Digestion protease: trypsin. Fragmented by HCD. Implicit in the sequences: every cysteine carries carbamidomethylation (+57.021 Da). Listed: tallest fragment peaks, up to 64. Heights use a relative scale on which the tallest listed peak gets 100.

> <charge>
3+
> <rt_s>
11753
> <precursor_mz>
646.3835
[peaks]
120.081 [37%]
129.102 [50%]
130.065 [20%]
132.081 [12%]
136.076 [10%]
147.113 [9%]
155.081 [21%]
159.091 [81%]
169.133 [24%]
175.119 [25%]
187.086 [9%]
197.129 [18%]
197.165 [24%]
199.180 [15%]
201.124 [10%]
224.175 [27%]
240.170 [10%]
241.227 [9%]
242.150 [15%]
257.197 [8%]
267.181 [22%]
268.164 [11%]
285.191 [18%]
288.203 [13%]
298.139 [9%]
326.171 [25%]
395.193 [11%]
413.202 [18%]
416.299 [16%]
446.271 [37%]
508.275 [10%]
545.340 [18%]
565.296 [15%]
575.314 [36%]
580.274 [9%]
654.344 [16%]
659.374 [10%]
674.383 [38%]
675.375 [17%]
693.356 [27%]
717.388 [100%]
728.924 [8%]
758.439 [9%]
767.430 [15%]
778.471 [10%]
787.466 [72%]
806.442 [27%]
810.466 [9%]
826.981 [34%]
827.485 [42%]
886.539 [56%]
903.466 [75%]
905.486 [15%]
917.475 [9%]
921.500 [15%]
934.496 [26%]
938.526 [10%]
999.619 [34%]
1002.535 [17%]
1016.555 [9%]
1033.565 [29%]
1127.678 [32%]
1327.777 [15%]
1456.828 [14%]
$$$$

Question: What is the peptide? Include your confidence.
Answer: (+43.01)-KLPVESIQIVLEELRK (0.99)

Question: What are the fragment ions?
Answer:
* 147.113 = y1 +K
* 416.299 = y3 +LR
* 545.340 = y4 +E
* 674.383 = y5 +E
* 787.466 = y6 +L
* 886.539 = y7 +V
* 999.619 = y8 +I
* 1127.678 = y9 +Q
* 1327.777 = y11 +SI
* 1456.828 = y12 +E
* 728.924 = y12(2+)
* 826.981 = y14(2+) +PV
* 285.191 = b2 +(+43.01)-KL
* 810.466 = b7
* 938.526 = b8 +Q
* 129.102 = y1-H2O
* 267.181 = b2-H2O
* 268.164 = b2-NH3
* 921.500 = b8-NH3
* 257.197 = a2
* 326.171 = internal-PVE
* 413.202 = internal-PVES
* 654.344 = internal-PVESIQ
* 827.485 = y14(2+) isotope

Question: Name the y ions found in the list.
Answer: y1, y3, y4, y5, y6, y7, y8, y9, y11, y12 and y14.

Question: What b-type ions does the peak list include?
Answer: b2, b7 and b8.

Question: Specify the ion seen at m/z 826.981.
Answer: m/z 826.981 represents y14(2+), namely the last 14 residues (PVESIQIVLEELRK), charge 2+.